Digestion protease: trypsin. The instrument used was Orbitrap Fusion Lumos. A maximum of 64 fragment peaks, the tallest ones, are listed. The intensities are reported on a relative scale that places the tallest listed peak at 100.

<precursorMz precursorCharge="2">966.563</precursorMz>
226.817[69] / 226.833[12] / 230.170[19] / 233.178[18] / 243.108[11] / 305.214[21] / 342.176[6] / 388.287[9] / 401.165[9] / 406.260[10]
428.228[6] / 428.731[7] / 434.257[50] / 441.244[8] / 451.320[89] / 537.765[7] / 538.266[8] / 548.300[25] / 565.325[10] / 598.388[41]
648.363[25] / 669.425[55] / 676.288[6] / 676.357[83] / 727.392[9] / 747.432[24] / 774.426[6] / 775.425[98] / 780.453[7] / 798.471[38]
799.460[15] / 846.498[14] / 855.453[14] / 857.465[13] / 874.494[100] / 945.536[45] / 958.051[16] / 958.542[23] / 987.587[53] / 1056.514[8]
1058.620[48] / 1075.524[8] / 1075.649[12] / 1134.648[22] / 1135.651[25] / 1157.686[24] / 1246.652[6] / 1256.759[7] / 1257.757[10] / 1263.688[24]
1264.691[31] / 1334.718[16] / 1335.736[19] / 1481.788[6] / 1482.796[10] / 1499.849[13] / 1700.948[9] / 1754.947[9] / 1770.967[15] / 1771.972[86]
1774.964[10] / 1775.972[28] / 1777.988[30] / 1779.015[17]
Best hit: (tmtpro)-ENQVVLFEAFK(tmtpro) [0.90]
Chemical formula: C78[13C]14H144N16[15N]4O24
Explained intensity: 67%
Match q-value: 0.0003
Order taken from the database: none
Interpreted peaks: {"b5": 874.494, "b4": 775.425, "y1": 451.320, "b3": 676.357, "y3": 669.425, "b6": 987.587, "b1": 434.257, "y6": 1058.620, "y5": 945.536, "y2": 598.388, "y4": 798.471, "b8 13C": 1264.691, "b7 13C": 1135.651, "a3": 648.363, "b2": 548.300, "a4": 747.432, "b8": 1263.688, "y7": 1157.686, "b7": 1134.648, "tag ion": 305.214, "b9": 1334.718, "prec-NH3++": 958.051, "a5": 846.498, "b5-NH3": 857.465, "int. NQ": 243.108, "y8 13C": 1257.757, "a1": 406.260, "int. NQVV": 441.244, "y4-H2O": 780.453, "y8": 1256.759, "b8-NH3": 1246.652, "b10": 1481.788, "int. NQV": 342.176}